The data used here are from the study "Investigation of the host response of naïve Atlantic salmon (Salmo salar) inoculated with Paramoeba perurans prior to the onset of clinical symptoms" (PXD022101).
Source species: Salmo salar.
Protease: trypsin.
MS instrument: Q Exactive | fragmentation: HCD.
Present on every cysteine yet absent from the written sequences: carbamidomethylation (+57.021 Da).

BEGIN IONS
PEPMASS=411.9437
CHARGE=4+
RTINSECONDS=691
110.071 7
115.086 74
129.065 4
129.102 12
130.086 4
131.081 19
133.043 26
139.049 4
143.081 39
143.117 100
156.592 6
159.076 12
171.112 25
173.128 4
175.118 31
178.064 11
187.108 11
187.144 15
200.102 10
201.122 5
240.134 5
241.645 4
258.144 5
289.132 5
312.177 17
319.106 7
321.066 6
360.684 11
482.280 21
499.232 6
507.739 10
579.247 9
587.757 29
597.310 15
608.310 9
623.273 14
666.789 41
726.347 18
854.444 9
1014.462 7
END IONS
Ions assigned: y1 175.118, y2 312.177, y2^2+ 156.592, y4 482.280, y4^2+ 241.645, y5 597.310, y6 726.347, y7 854.444, y8 1014.462, y8^2+ 507.739, y9^2+ 587.757, y10^2+ 623.273, y11^2+ 666.789, b2 143.081, b3 200.102, y8-NH3^2+ 499.232, y9-NH3^2+ 579.247, a2 115.086, int. AG 129.065, int. SA-CO 131.081, int. GL-CO 143.117, int. SA 159.076, int. GL 171.112, int. LS-CO 173.128, int. LS 201.122, int. KE-H2O 240.134, int. KE 258.144, int. CK 289.132, int. SAC 319.106, int. CC 321.066, Imm-H 110.071, Imm-C(cam) 133.043
Candidates, best first:
* AAGLSACCKEDAVHR	0.99
PTMs: only the fixed ones; Elemental formula: C65H109N23O23S2; Monoisotopic mass: 1643.7508 Da; Mass error: -3.1 ppm; Share of listed intensity explained: 88%; Cleavages seen: 12 of 14; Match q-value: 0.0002; Neutral mass: 1643.746 Da